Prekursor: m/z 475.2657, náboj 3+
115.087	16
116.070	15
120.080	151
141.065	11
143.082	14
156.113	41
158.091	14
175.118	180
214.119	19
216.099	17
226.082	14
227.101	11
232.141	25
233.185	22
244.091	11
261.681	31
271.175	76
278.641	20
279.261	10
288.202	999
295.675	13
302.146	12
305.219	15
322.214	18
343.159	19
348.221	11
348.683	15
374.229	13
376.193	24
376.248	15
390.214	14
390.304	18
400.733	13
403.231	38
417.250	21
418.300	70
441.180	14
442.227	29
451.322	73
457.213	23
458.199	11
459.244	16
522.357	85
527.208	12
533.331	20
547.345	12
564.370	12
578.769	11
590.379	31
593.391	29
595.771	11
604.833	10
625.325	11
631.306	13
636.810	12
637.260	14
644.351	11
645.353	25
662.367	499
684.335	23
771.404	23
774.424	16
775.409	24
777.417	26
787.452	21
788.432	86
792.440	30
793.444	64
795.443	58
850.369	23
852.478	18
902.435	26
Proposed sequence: VNEVNQFAAK(tmtpro)
Estimated confidence: 0.80
Not ruled out: something else (0.20)
Assignments: {"imm F": 120.080, "b2": 214.119, "y2++": 261.681, "b3": 343.159, "b4": 442.227, "y1": 451.322, "y2": 522.357, "y3": 593.391, "b6": 684.335, "b8": 902.435}

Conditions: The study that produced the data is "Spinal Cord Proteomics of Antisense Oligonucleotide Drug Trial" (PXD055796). Derived from Homo sapiens. Recorded for this sample: run type: fraction series; material: spinal cord tissue; extract: high-pH reversed-phase peptide fraction; fraction: 56. For digestion, trypsin was used. Fragment spectra were generated by HCD and measured on Orbitrap Astral.